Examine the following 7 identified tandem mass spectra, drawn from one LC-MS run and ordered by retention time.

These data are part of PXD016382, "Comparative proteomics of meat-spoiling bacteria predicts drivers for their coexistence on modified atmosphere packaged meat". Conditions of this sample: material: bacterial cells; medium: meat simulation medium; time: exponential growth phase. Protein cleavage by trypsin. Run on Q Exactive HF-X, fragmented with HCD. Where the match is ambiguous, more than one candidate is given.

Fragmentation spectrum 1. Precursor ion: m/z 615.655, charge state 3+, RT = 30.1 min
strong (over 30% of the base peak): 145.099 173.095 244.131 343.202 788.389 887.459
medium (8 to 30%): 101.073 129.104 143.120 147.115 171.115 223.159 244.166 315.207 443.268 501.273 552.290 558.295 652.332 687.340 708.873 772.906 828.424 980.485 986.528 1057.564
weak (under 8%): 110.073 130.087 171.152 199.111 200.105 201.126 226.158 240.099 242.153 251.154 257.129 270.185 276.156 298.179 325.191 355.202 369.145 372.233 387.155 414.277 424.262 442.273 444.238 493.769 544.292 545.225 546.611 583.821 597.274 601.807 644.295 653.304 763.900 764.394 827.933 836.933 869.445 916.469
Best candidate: TAQQLTDTPKEEQVEK (very strong, 99%)
Formula: C77H129N21O31
Monoisotopic mass: 1843.9163 Da
Intensity explained: 33%
Ions assigned:
Q immonium 101.07
y1-18 129.10
y1-17 130.09
a2 145.10
y1 147.12
b2 173.10
y2 276.16
int PKE 355.20
int EEQ-18 369.15
int EEQ 387.16
y8^2 493.77
y9^2 544.29
y10^2 601.81
y11^2 652.33
y12^2 708.87
y13-18^2 763.90
y13-17^2 764.39
y13^2 772.91
y14-18^2 827.93
y14-17^2 828.42
y14^2 836.93
y8 986.53
Apparently also in the isolation window: TAAVVTEDAQPK [z=2] - b3 244.13, b4 343.20, y3 372.23, b5 442.27, y4 443.27, y5 558.30, y6 687.34, y7 788.39, y8 887.46, y10 1057.56

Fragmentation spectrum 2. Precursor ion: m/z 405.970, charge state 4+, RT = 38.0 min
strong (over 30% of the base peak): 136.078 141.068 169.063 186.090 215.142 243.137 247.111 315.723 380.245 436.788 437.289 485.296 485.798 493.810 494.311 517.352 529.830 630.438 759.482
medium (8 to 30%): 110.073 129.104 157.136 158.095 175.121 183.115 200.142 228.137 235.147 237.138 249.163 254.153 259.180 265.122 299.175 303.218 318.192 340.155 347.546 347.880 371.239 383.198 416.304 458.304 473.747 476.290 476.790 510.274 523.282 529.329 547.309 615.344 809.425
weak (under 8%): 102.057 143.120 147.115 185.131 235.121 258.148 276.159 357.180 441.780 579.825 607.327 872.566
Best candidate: EYVALVHGEIPHEK (strong, 90%)
Formula: C74H113N19O22
Monoisotopic mass: 1619.8308 Da
Intensity explained: 12%
Ions assigned:
a1 102.06
H immonium 110.07
y1-18 129.10
Y immonium 136.08
y1 147.12
y2-18 258.15
a2 265.12
y2 276.16
y8^2 473.75
y4 510.27
y9^2 523.28
y10^2 579.83
y11^2 615.34
y7 809.43

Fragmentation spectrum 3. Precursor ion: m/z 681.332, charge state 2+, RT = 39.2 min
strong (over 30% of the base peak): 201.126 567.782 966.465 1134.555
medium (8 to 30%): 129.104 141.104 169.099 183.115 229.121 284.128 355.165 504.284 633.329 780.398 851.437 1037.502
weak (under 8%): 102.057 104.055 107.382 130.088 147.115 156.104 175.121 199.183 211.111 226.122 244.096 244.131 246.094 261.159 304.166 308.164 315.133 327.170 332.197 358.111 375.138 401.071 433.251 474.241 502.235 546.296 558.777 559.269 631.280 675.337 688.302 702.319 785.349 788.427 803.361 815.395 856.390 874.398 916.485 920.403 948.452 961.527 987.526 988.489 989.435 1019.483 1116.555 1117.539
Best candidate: MNEAQLEIEER (strong, 90%)
Formula: C55H92N16O22S
Monoisotopic mass: 1360.6293 Da
Intensity explained: 6%
Ions assigned:
E immonium 102.06
M immonium 104.06
y1 175.12
b2 246.09
y2 304.17
b3-17 358.11
b3 375.14
y4 546.30
y5 675.34
y6 788.43
y7 916.49
y8 987.53
Apparently also in the isolation window: EVPADAFEATANK [z=2] - y1 147.12, b2 229.12, y2 261.16, y3 332.20, y5 504.28, y6 633.33, y7 780.40, y8 851.44, y9 966.47, y10 1037.50, y11 1134.56

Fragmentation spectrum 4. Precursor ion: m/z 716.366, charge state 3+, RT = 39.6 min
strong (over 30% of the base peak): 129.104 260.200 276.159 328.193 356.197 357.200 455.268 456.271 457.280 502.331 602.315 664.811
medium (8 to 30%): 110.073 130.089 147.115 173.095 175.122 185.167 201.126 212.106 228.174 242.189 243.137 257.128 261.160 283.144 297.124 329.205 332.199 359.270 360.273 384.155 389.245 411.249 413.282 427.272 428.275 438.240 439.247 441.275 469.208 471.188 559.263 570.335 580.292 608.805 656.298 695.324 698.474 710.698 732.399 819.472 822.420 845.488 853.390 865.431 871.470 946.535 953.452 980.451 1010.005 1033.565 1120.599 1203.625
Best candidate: KLSIVYDPNHDAVDQYNR (strong, 90%)
Formula: C94H143N27O31
Monoisotopic mass: 2146.0443 Da
Intensity explained: 16%
Ions assigned:
H immonium 110.07
y1 175.12
b2 242.19
y9^2 559.26
y4 580.29
y11-17^2 656.30
y11^2 664.81
y5 695.32
precursor-17^3 710.70
b7 819.47
y14^2 853.39
y7 865.43
y16^2 953.45
y8 980.45
y17^2 1010.01

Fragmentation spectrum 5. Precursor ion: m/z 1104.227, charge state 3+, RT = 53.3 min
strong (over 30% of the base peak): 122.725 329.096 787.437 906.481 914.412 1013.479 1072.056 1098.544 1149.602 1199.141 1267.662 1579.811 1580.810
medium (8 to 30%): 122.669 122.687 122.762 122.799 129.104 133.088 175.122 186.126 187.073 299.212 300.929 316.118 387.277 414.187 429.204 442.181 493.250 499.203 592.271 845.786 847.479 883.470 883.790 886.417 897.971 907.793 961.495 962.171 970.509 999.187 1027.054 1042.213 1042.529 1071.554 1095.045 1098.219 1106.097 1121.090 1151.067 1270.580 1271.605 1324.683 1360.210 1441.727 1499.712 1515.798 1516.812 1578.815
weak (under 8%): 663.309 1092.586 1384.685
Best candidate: ADELYANHVGGMLQPPRQEEVESFPELVR (very strong, 99%)
Formula: C145H224N40O47S
Monoisotopic mass: 3309.6088 Da
Intensity explained: 49%
Ions assigned:
y1 175.12
b2 187.07
b3 316.12
y3 387.28
b4 429.20
b5 592.27
b6 663.31
y7 847.48
a8 886.42
y15-17^2 897.97
y15^2 906.48
b8 914.41
y16-18^2 961.50
y16^2 970.51
y26^3 999.19
b9 1013.48
y17^2 1027.05
precursor-18^3 1098.22
precursor-17^3 1098.54
y19^2 1121.09
y20^2 1149.60
y21^2 1199.14
y22^2 1267.66
y23^2 1324.68
y24^2 1360.21
y25^2 1441.73
b14 1499.71

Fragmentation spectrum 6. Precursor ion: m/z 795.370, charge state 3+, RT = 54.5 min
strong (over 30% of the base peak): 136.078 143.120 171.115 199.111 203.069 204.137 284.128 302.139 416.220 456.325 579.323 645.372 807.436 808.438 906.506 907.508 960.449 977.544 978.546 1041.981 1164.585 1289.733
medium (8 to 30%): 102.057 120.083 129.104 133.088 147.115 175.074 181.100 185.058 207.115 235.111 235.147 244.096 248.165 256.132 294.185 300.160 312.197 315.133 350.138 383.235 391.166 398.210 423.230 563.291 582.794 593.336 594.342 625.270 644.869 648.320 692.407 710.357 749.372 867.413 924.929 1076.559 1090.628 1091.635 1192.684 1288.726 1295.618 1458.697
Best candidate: DSVYADQFYMPNKDFFPDGK (very strong, 99%)
Formula: C110H150N24O34S
Monoisotopic mass: 2383.0467 Da
Intensity explained: 43%
Ions assigned:
F immonium 120.08
y1-18 129.10
Y immonium 136.08
y1 147.12
a2 175.07
b2-18 185.06
b2 203.07
y2 204.14
b3-18 284.13
b3 302.14
int ADQ 315.13
int YAD 350.14
int DQF 391.17
y4-18 398.21
y4 416.22
y5 563.29
y10^2 582.79
y11^2 648.32
y6 710.36
int PNKDFF 749.37
y14^2 867.41
y15^2 924.93
y16^2 960.45
y17^2 1041.98
y10 1164.59
y11 1295.62
y12 1458.70
Apparently also in the isolation window: GIEPTIAVDLPAYTK [z=2] - b2 171.12, y2 248.17, b3 300.16, y5 579.32, y6 692.41, y7 807.44, y8 906.51, y9 977.54, y10 1090.63, y12 1288.73

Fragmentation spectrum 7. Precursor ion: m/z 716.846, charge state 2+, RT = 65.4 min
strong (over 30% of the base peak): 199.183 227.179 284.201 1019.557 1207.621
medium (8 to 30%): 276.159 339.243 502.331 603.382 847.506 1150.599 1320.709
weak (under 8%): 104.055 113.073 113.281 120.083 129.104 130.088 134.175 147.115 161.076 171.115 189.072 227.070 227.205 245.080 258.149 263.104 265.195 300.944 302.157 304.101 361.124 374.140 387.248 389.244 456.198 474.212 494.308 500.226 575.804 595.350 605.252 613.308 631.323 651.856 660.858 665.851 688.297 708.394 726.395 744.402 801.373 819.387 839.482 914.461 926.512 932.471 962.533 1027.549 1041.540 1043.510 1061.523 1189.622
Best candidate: EDFDSLMTSFLK (strong, 90%)
Formula: C64H97N13O22S
Monoisotopic mass: 1431.6592 Da
Intensity explained: 8%
Ions assigned:
M immonium 104.06
F immonium 120.08
y1-18 129.10
y1-17 130.09
y1 147.12
b2-18 227.07
b2 245.08
b3-18 374.14
y4 494.31
y5 595.35
y6 726.40
y7 839.48
y8 926.51
y9 1041.54
Apparently also in the isolation window: ILGMGDMLTLIEK [z=2] - b2 227.18, y2 276.16, b3 284.20, y3 389.24, y4 502.33, y5 603.38, y7 847.51, b9 932.47, y8 962.53, y9 1019.56, y10 1150.60, y11 1207.62, y12 1320.71